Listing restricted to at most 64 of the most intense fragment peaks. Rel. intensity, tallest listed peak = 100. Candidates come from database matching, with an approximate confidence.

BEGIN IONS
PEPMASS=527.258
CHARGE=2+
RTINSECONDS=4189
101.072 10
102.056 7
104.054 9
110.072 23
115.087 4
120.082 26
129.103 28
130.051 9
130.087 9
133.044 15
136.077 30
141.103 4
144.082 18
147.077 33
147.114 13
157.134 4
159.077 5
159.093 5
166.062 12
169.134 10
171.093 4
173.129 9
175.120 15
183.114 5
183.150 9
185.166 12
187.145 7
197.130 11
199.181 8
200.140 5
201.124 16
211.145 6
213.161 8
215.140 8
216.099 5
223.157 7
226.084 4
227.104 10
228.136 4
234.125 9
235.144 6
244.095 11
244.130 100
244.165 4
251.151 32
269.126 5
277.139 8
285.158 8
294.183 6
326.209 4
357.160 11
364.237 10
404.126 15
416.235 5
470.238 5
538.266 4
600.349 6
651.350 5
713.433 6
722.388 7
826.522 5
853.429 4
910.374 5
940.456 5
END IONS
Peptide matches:
* NEC(cam)PVPLPQ - 95%
Modified residues: carbamidomethylation on C3
Calculated monoisotopic mass: 1052.4961 Da
Share of listed intensity explained: 33%
Bonds covered: 4 of 8
Source protein: Mitochondrial 37S ribosomal protein MRPS17 (CAALFM_C400660WA, Q59SJ6)
Residues: 238-246
Species: Candida albicans
What each peak is: imm(Q) = 101.07, imm(E) = 102.06, y1-NH3 = 130.05, imm(C(cam)) = 133.04, y1 = 147.08, a2 = 216.10, b2-H2O = 226.08, y2-NH3 = 227.10, b2 = 244.10, y2 = 244.13, internal PVP = 294.18, internal C(cam)PV = 357.16, b3 = 404.13

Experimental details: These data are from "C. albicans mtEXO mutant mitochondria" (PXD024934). The sample originates from Candida albicans. The digest was prepared with trypsin. Acquired on LTQ Orbitrap Elite with HCD.